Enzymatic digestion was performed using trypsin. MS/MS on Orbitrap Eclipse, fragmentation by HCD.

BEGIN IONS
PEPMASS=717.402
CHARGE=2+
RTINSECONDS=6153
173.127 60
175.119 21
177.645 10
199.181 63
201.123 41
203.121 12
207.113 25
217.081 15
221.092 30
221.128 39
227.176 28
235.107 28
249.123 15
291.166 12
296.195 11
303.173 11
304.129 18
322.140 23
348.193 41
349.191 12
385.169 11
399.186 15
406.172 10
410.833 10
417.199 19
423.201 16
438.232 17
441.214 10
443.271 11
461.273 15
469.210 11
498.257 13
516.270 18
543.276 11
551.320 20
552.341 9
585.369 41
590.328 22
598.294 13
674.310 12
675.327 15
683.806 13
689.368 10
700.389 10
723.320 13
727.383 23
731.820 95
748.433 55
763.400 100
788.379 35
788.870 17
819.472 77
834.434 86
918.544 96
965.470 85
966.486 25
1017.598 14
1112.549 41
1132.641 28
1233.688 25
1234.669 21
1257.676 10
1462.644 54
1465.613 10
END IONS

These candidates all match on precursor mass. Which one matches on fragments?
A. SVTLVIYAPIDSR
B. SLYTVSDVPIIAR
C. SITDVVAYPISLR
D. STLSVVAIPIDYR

Option C, SITDVVAYPISLR. b and y ions matched to peaks: 1 for A, 3 for B, 11 for C and 2 for D.

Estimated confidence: firm, 99%
Marked peaks: y1 = 175.119, y5 = 585.369, y6 = 748.433, y7 = 819.472, y8 = 918.544, y9 = 1017.598, y10 = 1132.641, y11 = 1233.688, b2 = 201.123, b4 = 417.199, b5 = 516.270, b4-H2O = 399.186, b5-H2O = 498.257, a2 = 173.127